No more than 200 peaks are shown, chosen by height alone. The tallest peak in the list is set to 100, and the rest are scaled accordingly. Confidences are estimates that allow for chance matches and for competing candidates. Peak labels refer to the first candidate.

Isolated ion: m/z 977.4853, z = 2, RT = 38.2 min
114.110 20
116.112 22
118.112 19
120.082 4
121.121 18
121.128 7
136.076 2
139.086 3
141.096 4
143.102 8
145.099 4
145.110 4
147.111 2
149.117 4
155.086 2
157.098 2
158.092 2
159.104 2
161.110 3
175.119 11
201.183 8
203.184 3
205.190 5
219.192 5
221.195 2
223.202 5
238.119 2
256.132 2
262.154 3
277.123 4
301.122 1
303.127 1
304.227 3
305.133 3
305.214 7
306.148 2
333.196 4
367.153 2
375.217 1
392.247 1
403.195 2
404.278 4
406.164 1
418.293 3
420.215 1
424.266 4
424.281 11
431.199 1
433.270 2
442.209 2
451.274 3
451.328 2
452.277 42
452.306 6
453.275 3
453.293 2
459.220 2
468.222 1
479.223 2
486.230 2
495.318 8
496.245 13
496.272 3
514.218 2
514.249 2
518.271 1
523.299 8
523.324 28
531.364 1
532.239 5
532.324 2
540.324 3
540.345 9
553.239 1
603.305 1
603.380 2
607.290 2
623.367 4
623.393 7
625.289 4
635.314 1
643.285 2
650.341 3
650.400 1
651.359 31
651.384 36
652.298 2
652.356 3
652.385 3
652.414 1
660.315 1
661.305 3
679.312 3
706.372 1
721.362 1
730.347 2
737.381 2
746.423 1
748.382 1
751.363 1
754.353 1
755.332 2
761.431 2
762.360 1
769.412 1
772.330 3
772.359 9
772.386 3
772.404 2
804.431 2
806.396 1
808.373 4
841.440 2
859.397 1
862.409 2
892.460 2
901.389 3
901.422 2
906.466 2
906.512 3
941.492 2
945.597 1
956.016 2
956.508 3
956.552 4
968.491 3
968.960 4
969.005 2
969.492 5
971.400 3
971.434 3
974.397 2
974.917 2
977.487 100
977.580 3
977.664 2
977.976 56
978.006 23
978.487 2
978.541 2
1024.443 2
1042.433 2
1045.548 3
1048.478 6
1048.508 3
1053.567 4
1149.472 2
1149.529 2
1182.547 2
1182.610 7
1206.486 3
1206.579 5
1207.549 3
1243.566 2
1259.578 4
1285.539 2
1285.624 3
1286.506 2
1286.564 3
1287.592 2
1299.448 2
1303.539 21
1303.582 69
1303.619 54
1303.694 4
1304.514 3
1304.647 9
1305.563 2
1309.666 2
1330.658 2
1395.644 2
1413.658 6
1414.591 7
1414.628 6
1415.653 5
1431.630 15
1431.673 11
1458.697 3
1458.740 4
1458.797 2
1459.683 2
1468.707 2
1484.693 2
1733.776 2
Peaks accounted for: [(114.11, "reporter"), (116.11, "reporter"), (118.11, "reporter"), (121.12, "reporter"), (136.08, "imm. Y"), (158.09, "y_1-NH3"), (175.12, "y_1"), (238.12, "internal PGT-H2O"), (256.13, "internal PGT"), (262.15, "y_2"), (305.21, "intact tag"), (306.15, "internal GTF"), (403.20, "internal PGTF"), (406.16, "internal EFE"), (424.28, "a_1"), (442.21, "y_7-H2O++"), (452.28, "b_1"), (479.22, "y_4-NH3"), (495.32, "a_2"), (496.25, "y_4"), (523.32, "b_2"), (532.24, "internal PGTFE"), (607.29, "y_5-H2O"), (623.39, "a_3"), (625.29, "y_5"), (643.29, "y_11-H2O++"), (651.38, "b_3"), (652.30, "y_11++"), (652.39, "b_3 isotope"), (679.31, "internal PGTFEF"), (754.35, "y_6-H2O"), (755.33, "y_6-NH3"), (772.36, "y_6"), (901.39, "y_7"), (906.51, "b_6"), (968.49, "prec-H2O++"), (968.96, "prec-NH3++"), (977.49, "prec++"), (1048.48, "y_8"), (1053.57, "b_7"), (1149.53, "y_9"), (1182.61, "b_8"), (1286.56, "y_11-NH3"), (1303.58, "y_11"), (1413.66, "y_12-H2O"), (1414.63, "y_12-NH3"), (1431.67, "y_12"), (1458.74, "b_10"), (1484.69, "y_13-H2O")]
Match: (itraq8)-FAQPGTFEFEYASR, high, 99%
Modified residues: an iTRAQ 8-plex tag on the N-terminus; Monoisotopic mass: 1952.9575 Da; Precursor mass error: -0.8 ppm; Matched intensity: 49%; Taxon: Felis catus; Residues the ladder does not order: P4-G5, Y11-A12

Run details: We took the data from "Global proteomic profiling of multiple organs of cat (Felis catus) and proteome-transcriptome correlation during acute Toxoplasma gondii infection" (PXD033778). This sample is of Felis catus origin. The sample: time: 7 days post-infection. The protease here was trypsin. Instrument | TripleTOF 5600.